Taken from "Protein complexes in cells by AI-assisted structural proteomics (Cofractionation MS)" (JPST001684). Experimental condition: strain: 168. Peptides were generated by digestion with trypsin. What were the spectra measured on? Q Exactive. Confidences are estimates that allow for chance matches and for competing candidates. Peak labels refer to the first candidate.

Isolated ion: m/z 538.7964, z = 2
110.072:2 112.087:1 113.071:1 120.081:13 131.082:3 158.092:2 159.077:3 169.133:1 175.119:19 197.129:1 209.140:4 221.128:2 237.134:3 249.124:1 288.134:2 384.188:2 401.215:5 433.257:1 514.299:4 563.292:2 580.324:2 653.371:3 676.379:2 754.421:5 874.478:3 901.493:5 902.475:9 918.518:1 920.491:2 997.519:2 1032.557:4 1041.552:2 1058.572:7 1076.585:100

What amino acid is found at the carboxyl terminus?
R, arginine.

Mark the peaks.
175.12 → y1+
401.22 → y3+
514.30 → y4+
918.52 → y7+
159.08 → b2+
563.29 → b5+
676.38 → b6+
902.48 → b8+
158.09 → y1-NH3+
384.19 → y3-NH3+
653.37 → y5-NH3+
754.42 → y6-NH3+
901.49 → y7-NH3+
288.13 → b3-H2O+
131.08 → a2+
874.48 → a8+
1076.59 → parent+
112.09 → imm. R-NH3
120.08 → imm. F

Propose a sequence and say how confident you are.
  GTFTRLPER	99%